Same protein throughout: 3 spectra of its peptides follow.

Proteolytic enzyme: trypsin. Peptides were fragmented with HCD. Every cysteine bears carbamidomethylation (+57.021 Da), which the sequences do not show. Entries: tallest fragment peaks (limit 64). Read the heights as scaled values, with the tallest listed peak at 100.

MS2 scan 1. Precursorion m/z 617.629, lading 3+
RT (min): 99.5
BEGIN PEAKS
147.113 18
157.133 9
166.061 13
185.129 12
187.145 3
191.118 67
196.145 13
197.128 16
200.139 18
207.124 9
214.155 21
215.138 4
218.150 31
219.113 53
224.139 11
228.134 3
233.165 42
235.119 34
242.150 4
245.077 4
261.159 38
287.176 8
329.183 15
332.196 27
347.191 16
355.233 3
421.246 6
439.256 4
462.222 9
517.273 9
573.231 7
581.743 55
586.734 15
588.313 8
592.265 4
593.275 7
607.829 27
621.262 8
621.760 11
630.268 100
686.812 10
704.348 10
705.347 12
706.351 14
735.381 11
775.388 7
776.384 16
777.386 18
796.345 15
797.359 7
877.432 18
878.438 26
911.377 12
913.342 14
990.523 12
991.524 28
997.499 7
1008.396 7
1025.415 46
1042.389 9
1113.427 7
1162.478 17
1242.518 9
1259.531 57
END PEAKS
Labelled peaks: {"147.11": "y1", "218.15": "y2", "347.19": "y3", "462.22": "y4", "796.35": "y7", "911.38": "y8", "1025.42": "y9", "1162.48": "y10", "581.74": "y10++", "1259.53": "y11", "630.27": "y11++", "686.81": "y12++", "219.11": "b2", "332.20": "b3", "200.14": "y2-H2O", "329.18": "y3-H2O", "1008.40": "y9-NH3", "573.23": "y10-NH3++", "1242.52": "y11-NH3", "621.26": "y11-H2O++", "621.76": "y11-NH3++", "191.12": "a2", "157.13": "int AI-CO", "185.13": "int AI", "207.12": "int PH-CO", "233.17": "int IF-CO", "235.12": "int PH", "245.08": "int DE", "261.16": "int IF"}
First choice: FAIFIPHNDNGYDEAK, high

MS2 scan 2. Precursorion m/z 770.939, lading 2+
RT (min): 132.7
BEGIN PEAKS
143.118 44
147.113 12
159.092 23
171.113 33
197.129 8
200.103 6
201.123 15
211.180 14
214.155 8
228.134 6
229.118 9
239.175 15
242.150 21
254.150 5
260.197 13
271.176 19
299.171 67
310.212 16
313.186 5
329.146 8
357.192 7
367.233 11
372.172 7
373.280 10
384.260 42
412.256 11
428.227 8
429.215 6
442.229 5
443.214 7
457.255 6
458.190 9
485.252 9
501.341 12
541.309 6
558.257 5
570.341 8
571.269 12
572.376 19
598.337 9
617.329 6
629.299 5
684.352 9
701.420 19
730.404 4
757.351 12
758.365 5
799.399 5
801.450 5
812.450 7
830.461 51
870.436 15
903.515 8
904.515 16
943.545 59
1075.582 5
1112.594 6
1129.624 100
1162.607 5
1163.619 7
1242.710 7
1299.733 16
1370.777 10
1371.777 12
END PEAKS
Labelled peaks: {"147.11": "y1", "260.20": "y2", "373.28": "y3", "501.34": "y4", "572.38": "y5", "701.42": "y6", "830.46": "y7", "943.55": "y8", "1129.62": "y9", "1242.71": "y10", "1299.73": "y11", "1370.78": "y12", "171.11": "b2", "242.15": "b3", "299.17": "b4", "412.26": "b5", "598.34": "b6", "812.45": "y7-H2O", "1112.59": "y9-NH3", "143.12": "a2", "214.16": "a3", "271.18": "a4", "384.26": "a5", "570.34": "a6", "200.10": "int AQ", "313.19": "int AQI", "329.15": "int EAQ", "357.19": "int GIW", "428.23": "int AGIW", "429.22": "int WLE", "442.23": "int EAQI", "443.21": "int LEEA", "458.19": "int EEAQ", "558.26": "int WLEE", "159.09": "immonium W", "1371.78": "y12 iso1"}
First choice: GIAGIWLEEAQILK, high

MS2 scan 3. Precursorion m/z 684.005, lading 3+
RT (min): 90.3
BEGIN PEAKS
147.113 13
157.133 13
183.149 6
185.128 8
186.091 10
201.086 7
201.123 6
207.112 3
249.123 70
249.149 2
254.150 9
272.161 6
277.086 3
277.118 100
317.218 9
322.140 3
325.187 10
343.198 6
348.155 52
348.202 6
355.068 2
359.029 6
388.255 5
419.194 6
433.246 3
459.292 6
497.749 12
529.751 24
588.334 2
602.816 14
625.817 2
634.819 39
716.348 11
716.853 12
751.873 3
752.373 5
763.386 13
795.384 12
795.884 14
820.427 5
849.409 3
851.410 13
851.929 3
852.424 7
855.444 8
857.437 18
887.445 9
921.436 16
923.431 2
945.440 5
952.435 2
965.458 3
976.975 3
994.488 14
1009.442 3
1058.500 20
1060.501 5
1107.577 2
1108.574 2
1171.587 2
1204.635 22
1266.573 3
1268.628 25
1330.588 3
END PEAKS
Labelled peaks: {"147.11": "y1", "317.22": "y3", "388.26": "y4", "459.29": "y5", "588.33": "y6", "921.44": "y9", "1058.50": "y10", "529.75": "y10++", "1171.59": "y11", "1268.63": "y12", "634.82": "y12++", "716.35": "y13++", "751.87": "y14++", "795.38": "y15++", "851.93": "y16++", "887.45": "y17++", "277.12": "b2", "348.16": "b3", "857.44": "y9-CH4SO", "994.49": "y10-CH4SO", "497.75": "y10-CH4SO++", "1107.58": "y11-CH4SO", "1204.64": "y12-CH4SO", "602.82": "y12-CH4SO++", "625.82": "y12-H2O++", "763.39": "y15-CH4SO++", "855.44": "y17-CH4SO++", "249.12": "a2", "157.13": "int AI-CO", "185.13": "int AI", "201.09": "int EA", "201.12": "int IS", "254.15": "int AIS-H2O", "272.16": "int AIS", "277.09": "int M[+15.9949]E", "322.14": "int SAY", "343.20": "int AISA", "348.20": "int PIH", "419.19": "int SAYP", "716.85": "y13++ iso1", "795.88": "y15++ iso1", "1108.57": "y11-CH4SO iso1"}
First choice: FEAISAYPIHGM[+15.9949]EEAAGIK, high

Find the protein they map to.
Iron ABC transporter (B9G79_10825, A0A1Z3N973, Bdellovibrio bacteriovorus).

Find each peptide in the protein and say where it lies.
GIAGIWLEEAQILK (8-21), FEAISAYPIHGMEEAAGIK (34-52), FAIFIPHNDNGYDEAK (141-156).

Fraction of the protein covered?
The peptides include 49 of the 174 residues of the protein (28%).